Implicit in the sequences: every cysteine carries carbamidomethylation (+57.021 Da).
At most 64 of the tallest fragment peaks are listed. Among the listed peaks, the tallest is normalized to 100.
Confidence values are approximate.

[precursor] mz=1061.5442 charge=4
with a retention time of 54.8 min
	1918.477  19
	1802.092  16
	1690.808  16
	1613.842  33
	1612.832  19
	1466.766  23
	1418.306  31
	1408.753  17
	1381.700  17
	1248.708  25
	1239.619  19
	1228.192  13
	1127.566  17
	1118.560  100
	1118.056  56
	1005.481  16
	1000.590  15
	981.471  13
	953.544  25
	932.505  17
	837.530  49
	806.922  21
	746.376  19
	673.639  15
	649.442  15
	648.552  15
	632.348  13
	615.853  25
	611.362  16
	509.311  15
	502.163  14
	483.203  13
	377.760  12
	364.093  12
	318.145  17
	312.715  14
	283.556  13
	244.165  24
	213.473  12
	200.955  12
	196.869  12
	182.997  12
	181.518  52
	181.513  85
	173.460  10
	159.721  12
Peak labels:
- 318.145: internal-PGY
- 611.362: b5
- 615.853: b10-18^2+
- 806.922: y16-18^2+
- 837.530: b7
- 953.544: y9
- 1000.590: b8
- 1118.056: y22-18^2+
- 1118.560: y22-17^2+
- 1239.619: y24-17^2+
- 1248.708: b10
- 1408.753: b11
- 1612.832: y16-18
- 1613.842: y16-18 isotope
Top candidate: RLINNLIYTFCGPSVLEPGYAFSPSGTYATPPEAVVSVR - weak, 60%
Precursor neutral mass: 4242.148 Da

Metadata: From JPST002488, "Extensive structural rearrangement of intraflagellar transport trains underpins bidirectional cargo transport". Source organism: Chlamydomonas reinhardtii. Recorded for this sample: strain: CC-4422 (dhc1b-3, mt+); genotype: dhc1b-3 temperature-sensitive dynein-2 heavy chain mutant; material: cilia; treatment: 34 °C for 10 hours, in situ DSSO cross-linking; medium: Tris-acetate-phosphate (TAP); extract: DSSO cross-linked peptides, size exclusion chromatography fraction; fraction: SEC B2. Digested with trypsin. Instrument for these spectra: Orbitrap Eclipse.